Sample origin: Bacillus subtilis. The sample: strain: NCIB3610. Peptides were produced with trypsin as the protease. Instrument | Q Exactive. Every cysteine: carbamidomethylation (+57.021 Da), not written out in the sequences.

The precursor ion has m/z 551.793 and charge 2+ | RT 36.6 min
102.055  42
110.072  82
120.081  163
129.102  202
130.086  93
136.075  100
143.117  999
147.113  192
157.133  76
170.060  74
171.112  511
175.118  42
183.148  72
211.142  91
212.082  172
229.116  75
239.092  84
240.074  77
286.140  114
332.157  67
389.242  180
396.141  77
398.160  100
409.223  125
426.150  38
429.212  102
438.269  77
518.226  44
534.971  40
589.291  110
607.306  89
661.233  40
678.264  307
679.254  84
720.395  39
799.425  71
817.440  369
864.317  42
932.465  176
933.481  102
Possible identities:
* GLDPLW(diox)IEK (high, 90%)
Mods: dioxidation on W6; Molecular formula: C51H79N11O16; Calculated monoisotopic mass: 1101.5706 Da; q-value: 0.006; Protein: Cytochrome c oxidase subunit 1 (ctaD, P24010); Protein's organism: Bacillus subtilis; Observed mass: 1101.571 Da; Order not shown by the fragments: G1-L2, I7-E8
Identified fragments:
102.055  42 <imm(E)>
110.072  82 <?>
120.081  163 <?>
129.102  202 <y1-H2O+>
130.086  93 <y1-NH3+>
136.075  100 <?>
143.117  999 <a2+>
147.113  192 <y1+>
157.133  76 <?>
170.060  74 <?>
171.112  511 <b2+>
175.118  42 <?>
183.148  72 <internal PL-CO>
211.142  91 <internal PL>
212.082  172 <?>
229.116  75 <internal LD>
239.092  84 <?>
240.074  77 <?>
286.140  114 <b3+>
332.157  67 <internal LW(diox)>
389.242  180 <y3+>
396.141  77 <?>
398.160  100 <?>
409.223  125 <y6++>
426.150  38 <?>
429.212  102 <internal PLW(diox)>
438.269  77 <?>
518.226  44 <?>
534.971  40 <?>
589.291  110 <y4-H2O+>
607.306  89 <y4+>
661.233  40 <?>
678.264  307 <?>
679.254  84 <?>
720.395  39 <y5+>
799.425  71 <y6-H2O+>
817.440  369 <y6+>
864.317  42 <?>
932.465  176 <y7+>
933.481  102 <?>